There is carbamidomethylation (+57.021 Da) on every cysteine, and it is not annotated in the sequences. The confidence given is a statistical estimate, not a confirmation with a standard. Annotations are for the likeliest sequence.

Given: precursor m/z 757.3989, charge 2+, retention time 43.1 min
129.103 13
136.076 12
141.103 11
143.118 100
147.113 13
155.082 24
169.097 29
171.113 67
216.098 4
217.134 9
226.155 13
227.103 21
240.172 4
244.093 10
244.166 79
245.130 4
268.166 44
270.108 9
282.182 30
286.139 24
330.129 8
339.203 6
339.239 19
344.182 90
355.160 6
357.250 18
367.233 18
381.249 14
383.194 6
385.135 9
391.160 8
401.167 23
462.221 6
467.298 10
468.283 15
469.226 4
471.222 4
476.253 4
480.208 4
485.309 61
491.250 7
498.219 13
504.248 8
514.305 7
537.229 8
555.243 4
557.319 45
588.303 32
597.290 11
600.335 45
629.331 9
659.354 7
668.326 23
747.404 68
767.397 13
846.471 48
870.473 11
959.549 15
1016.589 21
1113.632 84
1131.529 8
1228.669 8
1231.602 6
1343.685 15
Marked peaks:
y1-H2O+ 129.103
a2+ 143.118
y1+ 147.113
int. PG 155.082
b2+ 171.113
int. N[Deamidated]Q-CO 216.098
y2-H2O+ 226.155
int. N[Deamidated]Q 244.093
y2+ 244.166
int. PGL 268.166
int. DPG 270.108
b3+ 286.139
int. VDD 330.129
int. QLP 339.203
y3-H2O+ 339.239
y3+ 357.250
int. PGLV 367.233
int. DPGL 383.194
int. DDPG 385.135
int. FN[Deamidated]Q 391.160
b4+ 401.167
y4-H2O+ 467.298
y4-NH3+ 468.283
b5-H2O+ 480.208
y4+ 485.309
b5+ 498.219
int. FN[Deamidated]QL 504.248
int. PGLVF 514.305
b6-H2O+ 537.229
b6+ 555.243
y10++ 557.319
y5+ 600.335
int. PGLVFN[Deamidated] 629.331
b7+ 668.326
y6+ 747.404
b8+ 767.397
y7+ 846.471
y8+ 959.549
y10+ 1113.632
y11+ 1228.669
y12+ 1343.685
Best hit: AVDDPGLVFN[Deamidated]QLPK [very high]
Modified residues: deamidation on N10
Share of listed intensity explained: 74%
Cleavages seen: 12 of 13
Protein match: Oxidative stress-induced growth inhibitor 1 (OSGIN1, Q9UJX0)
Position in protein: 318-331
Species: Homo sapiens
Observed mass: 1512.783 Da
Order not shown by the fragments: A1-V2

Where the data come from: Biological source: Homo sapiens. The sample was digested using trypsin. Fragmentation was carried out by HCD.